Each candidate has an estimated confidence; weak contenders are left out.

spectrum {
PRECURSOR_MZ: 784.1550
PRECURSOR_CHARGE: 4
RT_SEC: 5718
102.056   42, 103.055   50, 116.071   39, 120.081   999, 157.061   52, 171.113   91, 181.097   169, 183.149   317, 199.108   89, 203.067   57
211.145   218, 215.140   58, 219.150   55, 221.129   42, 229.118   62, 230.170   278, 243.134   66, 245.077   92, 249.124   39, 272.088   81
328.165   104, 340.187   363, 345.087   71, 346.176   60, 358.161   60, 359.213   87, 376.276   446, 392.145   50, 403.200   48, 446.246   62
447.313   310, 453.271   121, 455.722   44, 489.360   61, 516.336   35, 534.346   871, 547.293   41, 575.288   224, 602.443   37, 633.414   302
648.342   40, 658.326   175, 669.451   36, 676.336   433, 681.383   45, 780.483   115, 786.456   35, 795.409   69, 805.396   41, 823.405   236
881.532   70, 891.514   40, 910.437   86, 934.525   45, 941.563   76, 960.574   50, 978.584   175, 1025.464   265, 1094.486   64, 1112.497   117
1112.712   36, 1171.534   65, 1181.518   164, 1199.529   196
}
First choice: [TMT6plex]-ESETFSDSSPIEIIDEFPTFVSAK[TMT6plex] - almost certain, 99%
Modifications: a TMT 6/10/11-plex tag on the N-terminus and a TMT 6/10/11-plex tag on K24 | Chemical formula: C136[13C]8H219N27[15N]2O48 | Bond coverage: 16 of 23 | Source protein: Reticulon-4 (Rtn4, Q99P72) | Position in protein: 831-854 | Species: Mus musculus | Observed mass: 3132.591 Da
Assignments: F immonium = 120.081, y3 = 534.346, y1 = 376.276, b4 = 676.336, internal-PIE = 340.187, internal-PI-28 = 183.149, y2 = 447.313, y4 = 633.414, cleaved tag = 230.170, b7 = 1025.464, b5 = 823.405, b3 = 575.288, internal-PI = 211.145, b9 = 1199.529, b4-18 = 658.326, y7 = 978.584, internal-PT-18 = 181.097, b9-18 = 1181.518, internal-PIEI = 453.271, b8 = 1112.497, y5 = 780.483, internal-FPT-18 = 328.165, internal-DE = 245.077, internal-PT-28 = 171.113, internal-PT = 199.108, b1 = 359.213, b6 = 910.437, y6 = 881.532, a5 = 795.409, internal-IE = 243.134, a9 = 1171.534, b8-18 = 1094.486, b2 = 446.246, internal-ID = 229.118, internal-IDE = 358.161, internal-FPT = 346.176, internal-IE-28 = 215.140, internal-SD = 203.067, y7-18 = 960.574, internal-DEF = 392.145, internal-PIEIID = 681.383, internal-TF-28 = 221.129, E immonium = 102.056, a3 = 547.293, b5-18 = 805.396, a4 = 648.342, internal-TF = 249.124, y3-18 = 516.336

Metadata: The sample was sourced from Mus musculus. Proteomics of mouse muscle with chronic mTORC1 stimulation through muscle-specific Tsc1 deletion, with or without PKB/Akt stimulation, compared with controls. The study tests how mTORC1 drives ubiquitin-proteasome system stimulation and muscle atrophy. For digestion, trypsin was used. Instrument: Q Exactive HF.